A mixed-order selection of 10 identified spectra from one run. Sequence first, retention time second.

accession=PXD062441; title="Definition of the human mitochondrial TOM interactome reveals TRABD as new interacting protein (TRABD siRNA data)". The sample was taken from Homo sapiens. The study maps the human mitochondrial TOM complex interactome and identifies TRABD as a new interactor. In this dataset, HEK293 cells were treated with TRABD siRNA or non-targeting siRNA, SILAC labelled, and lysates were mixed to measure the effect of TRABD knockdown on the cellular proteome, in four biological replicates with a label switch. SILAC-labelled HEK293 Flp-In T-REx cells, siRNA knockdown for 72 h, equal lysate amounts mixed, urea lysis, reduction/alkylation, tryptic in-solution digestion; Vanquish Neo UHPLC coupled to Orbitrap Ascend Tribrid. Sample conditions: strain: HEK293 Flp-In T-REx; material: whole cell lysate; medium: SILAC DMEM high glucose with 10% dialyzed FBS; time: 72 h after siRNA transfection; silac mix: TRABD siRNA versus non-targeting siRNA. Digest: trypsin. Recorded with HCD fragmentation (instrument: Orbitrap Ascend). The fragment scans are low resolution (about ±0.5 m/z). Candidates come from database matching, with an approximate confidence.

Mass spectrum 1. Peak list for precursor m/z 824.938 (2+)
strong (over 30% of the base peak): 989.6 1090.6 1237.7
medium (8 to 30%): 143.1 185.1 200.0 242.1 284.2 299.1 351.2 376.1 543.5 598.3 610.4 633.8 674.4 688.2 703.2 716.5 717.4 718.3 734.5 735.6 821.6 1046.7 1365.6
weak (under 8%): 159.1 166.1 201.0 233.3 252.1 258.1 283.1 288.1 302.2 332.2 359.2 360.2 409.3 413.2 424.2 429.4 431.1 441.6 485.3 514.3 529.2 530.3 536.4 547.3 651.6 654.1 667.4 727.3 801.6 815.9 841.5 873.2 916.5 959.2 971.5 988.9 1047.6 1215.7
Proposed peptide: AVLQFTPASWTYVR[Label:13C(6)15N(4)]
ID confidence: 99%
Identified fragments:
143.1,a2
159.1,imm W
185.1,y1
284.2,y2 or b3
429.4,y3-18
530.3,y4-18
610.4,y10-18(2+)
674.4,y11-18(2+)
716.5,y5-18
717.4,y5-17
734.5,y5
821.6,y6
971.5,y8-18
989.6,y8
1090.6,y9
1237.7,y10
1365.6,y11 or b12
tR = 65.2 min

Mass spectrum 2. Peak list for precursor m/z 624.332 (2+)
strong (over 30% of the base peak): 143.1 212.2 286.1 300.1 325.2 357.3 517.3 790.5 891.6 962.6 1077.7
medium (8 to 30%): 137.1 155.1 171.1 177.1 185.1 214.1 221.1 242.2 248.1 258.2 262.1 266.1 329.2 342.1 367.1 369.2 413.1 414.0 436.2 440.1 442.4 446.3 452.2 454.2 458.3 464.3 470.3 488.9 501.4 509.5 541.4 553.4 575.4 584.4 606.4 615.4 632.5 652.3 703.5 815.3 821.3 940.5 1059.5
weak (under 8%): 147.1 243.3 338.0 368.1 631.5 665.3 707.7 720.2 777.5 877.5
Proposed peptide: [Carbamidomethyl]-IDATSASVLASR
ID confidence: 90%
Identified fragments:
143.1,a1
171.1,b1
258.2,a2
262.1,y2
286.1,b2
329.2,a3
357.3,b3
446.3,y4
458.3,b4
517.3,a5
632.5,y6
703.5,y7 or b7
790.5,y8
891.6,y9
962.6,y10
1077.7,y11
tR = 37.8 min

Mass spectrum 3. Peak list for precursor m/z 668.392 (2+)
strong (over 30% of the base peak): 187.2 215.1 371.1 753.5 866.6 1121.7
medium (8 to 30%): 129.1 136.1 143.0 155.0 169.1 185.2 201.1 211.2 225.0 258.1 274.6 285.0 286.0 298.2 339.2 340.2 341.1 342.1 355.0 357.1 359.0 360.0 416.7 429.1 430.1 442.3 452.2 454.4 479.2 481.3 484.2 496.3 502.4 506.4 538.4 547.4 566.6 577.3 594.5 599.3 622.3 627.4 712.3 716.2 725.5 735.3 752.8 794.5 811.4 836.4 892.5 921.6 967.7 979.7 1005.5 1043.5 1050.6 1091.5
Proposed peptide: TIAALLPC[Carbamidomethyl]LLDK[Label:13C(6)15N(2)]
ID confidence: 99%
Identified fragments:
155.0,y1
187.2,a2
215.1,b2
339.2,b4-18
357.1,b4
452.2,b5-18
496.3,y4
753.5,y6
866.6,y7
979.7,y8
1050.6,y9
1121.7,y10
tR = 67.9 min

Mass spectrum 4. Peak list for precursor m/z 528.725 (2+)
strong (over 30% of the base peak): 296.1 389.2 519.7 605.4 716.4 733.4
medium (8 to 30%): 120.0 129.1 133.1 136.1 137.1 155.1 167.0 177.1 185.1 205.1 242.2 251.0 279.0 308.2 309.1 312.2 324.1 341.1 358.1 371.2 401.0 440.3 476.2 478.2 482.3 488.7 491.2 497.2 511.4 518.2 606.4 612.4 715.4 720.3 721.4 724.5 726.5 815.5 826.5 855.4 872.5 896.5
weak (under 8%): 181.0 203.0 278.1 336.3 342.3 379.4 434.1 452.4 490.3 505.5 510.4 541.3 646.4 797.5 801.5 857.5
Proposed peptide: C[Carbamidomethyl]YQSEFGR[Label:13C(6)15N(4)]
ID confidence: 99%
Identified fragments:
120.0,imm F
136.1,imm Y
167.0,y1-18
185.1,y1
242.2,y2
296.1,a2
324.1,b2
371.2,y3-18
389.2,y3
434.1,b3-18
518.2,y4
519.7,parent-18(2+)
605.4,y5
606.4,y5 iso1
733.4,y6
tR = 23.1 min

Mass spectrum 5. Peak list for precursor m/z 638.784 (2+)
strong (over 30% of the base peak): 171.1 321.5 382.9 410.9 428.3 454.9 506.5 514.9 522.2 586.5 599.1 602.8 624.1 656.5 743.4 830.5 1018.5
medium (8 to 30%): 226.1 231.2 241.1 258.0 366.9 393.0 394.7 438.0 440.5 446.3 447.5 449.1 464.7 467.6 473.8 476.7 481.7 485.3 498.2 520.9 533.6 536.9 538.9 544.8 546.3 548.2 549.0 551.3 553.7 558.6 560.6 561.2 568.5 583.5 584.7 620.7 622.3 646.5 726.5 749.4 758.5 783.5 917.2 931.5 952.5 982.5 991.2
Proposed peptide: EESTSSGNVSNR[Label:13C(6)15N(4)]
ID confidence: 99%
Identified fragments:
231.2,a2
241.1,b2-18
485.3,y4
656.5,y6
726.5,y7-17
743.4,y7
830.5,y8
931.5,y9
1018.5,y10
tR = 11.1 min

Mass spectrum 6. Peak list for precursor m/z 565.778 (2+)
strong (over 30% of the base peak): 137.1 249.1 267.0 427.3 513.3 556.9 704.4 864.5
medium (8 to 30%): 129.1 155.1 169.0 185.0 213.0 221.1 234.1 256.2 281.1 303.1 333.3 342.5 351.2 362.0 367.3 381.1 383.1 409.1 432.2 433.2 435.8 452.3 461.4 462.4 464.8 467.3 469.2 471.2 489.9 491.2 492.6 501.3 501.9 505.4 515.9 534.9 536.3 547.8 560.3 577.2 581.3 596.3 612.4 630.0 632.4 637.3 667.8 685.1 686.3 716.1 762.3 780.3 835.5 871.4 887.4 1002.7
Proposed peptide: EHC[Carbamidomethyl]PAGQPVK[Label:13C(6)15N(2)]
ID confidence: 99%
Identified fragments:
137.1,y1-18
155.1,y1
249.1,b2-18
267.0,b2
333.3,y3-18
351.2,y3
409.1,b3-18
427.3,b3
501.3,y9(2+)
536.3,y5
556.9,parent-18(2+)
577.2,b5-18
704.4,y7
762.3,b7-18
780.3,b7
864.5,y8
tR = 13.1 min

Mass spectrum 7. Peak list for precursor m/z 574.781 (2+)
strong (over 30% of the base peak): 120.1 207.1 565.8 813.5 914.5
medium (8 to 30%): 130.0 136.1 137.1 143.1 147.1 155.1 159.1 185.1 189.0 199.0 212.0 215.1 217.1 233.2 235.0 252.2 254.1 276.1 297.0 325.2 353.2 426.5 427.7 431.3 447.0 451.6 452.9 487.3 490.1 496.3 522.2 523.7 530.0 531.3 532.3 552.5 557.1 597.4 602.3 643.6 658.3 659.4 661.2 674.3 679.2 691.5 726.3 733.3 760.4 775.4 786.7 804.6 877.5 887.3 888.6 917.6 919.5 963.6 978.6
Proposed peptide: SFTSEDDLVK[Label:13C(6)15N(2)]
ID confidence: 99%
Identified fragments:
120.1,imm F
137.1,y1-18
155.1,y1
207.1,a2
217.1,b2-18
235.0,b2
254.1,y2
531.3,y9(2+)
565.8,parent-18(2+)
597.4,y5
726.3,y6
813.5,y7
914.5,y8
tR = 35.1 min

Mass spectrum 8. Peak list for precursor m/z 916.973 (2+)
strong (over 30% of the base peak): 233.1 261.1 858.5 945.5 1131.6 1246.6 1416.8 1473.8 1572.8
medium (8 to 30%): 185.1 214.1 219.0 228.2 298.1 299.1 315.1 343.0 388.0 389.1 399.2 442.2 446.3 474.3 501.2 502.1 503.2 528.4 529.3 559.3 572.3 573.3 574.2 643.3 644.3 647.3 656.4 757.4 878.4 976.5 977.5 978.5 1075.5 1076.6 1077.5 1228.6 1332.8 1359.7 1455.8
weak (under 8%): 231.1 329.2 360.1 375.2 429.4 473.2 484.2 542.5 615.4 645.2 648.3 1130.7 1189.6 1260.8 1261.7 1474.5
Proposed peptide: LFVGGLDWSTTQETLR[Label:13C(6)15N(4)]
ID confidence: 99%
Identified fragments:
185.1,y1
233.1,a2
261.1,b2
298.1,y2
399.2,y3 or b4-18
446.3,a5
473.2,y8(2+)
474.3,b5
528.4,y4
559.3,a6
656.4,y5
757.4,y6
858.5,y7
945.5,y8
1076.6,b10
1131.6,y9
1228.6,y10-18
1246.6,y10
1359.7,y11
1416.8,y12
1455.8,y13-18
1473.8,y13
1572.8,y14
tR = 64.7 min

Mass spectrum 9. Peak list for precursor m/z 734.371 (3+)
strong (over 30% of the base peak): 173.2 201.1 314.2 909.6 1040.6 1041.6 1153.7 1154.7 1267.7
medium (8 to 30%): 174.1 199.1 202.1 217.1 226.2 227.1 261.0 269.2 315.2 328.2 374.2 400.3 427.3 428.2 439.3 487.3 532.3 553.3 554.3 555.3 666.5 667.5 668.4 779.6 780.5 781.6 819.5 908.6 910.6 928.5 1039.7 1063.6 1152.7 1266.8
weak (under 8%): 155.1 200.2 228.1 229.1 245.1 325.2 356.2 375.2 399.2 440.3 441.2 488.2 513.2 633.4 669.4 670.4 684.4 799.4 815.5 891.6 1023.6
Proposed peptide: AFHITNDEPIPFWTFLSR[Label:13C(6)15N(4)]
ID confidence: 98%
Identified fragments:
201.1,b2-18
328.2,a3
356.2,b3
400.3,b7(2+)
441.2,a4
513.2,b9(2+)
532.3,y4
633.4,y5
666.5,b6-18
684.4,b6
799.4,b7
819.5,y6
928.5,b8
1063.6,y8
tR = 71.9 min

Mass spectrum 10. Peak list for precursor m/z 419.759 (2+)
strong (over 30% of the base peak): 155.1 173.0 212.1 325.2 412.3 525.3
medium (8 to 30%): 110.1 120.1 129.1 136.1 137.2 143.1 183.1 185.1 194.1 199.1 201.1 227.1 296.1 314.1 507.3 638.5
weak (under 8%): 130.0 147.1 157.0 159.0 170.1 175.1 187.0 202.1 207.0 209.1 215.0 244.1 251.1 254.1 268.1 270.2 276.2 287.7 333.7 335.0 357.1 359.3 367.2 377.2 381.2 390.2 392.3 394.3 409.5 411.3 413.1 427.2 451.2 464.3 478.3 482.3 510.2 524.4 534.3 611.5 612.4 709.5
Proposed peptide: EALLSIGK[Label:13C(6)15N(2)]
ID confidence: 99%
Identified fragments:
137.2,y1-18
155.1,y1
173.0,a2
183.1,b2-18
194.1,y2-18
201.1,b2
212.1,y2
296.1,b3-18
314.1,b3
325.2,y3
394.3,y4-18
412.3,y4
413.1,y4 iso1
427.2,b4
507.3,y5-18
525.3,y5
638.5,y6
709.5,y7
tR = 39.4 min